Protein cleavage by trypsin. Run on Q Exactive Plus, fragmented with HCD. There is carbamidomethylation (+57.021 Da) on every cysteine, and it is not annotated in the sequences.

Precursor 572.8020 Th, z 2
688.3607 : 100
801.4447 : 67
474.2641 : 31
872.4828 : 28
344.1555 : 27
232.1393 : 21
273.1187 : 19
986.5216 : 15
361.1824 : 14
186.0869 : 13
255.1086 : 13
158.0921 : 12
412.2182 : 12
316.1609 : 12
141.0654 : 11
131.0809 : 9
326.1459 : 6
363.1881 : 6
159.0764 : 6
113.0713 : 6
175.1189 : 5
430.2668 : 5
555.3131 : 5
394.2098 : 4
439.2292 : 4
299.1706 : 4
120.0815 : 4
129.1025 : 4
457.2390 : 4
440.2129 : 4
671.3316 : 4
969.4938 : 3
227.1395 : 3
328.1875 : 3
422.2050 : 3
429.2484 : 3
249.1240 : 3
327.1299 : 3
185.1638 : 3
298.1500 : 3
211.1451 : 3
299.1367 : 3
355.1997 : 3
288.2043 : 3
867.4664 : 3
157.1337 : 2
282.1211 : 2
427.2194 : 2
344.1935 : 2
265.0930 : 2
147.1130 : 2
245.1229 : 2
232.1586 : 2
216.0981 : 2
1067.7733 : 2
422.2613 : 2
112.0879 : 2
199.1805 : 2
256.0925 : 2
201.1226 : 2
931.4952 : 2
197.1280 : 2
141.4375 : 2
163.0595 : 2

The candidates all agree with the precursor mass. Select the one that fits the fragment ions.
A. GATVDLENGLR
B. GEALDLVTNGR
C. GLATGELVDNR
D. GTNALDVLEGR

D, GTNALDVLEGR. How many b and y ions match? 2 for A, 2 for B, 1 for C and 13 for D.

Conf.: confident, 99%
Explained peaks:
m/z 112.0879: imm. R-17
m/z 131.0809: a2
m/z 141.0654: b2-18
m/z 158.0921: y1-17
m/z 159.0764: b2
m/z 175.1189: y1
m/z 186.0869: internal NA
m/z 216.0981: internal TN
m/z 232.1393: y2
m/z 245.1229: a3
m/z 255.1086: b3-18
m/z 256.0925: b3-17
m/z 273.1187: b3
m/z 299.1706: internal NAL
m/z 316.1609: a4
m/z 326.1459: b4-18
m/z 327.1299: b4-17
m/z 328.1875: internal LDV
m/z 344.1555: b4
m/z 361.1824: y3
m/z 439.2292: b5-18
m/z 440.2129: b5-17
m/z 457.2390: b5
m/z 474.2641: y4
m/z 671.3316: b7
m/z 688.3607: y6
m/z 801.4447: y7
m/z 872.4828: y8
m/z 969.4938: y9-17
m/z 986.5216: y9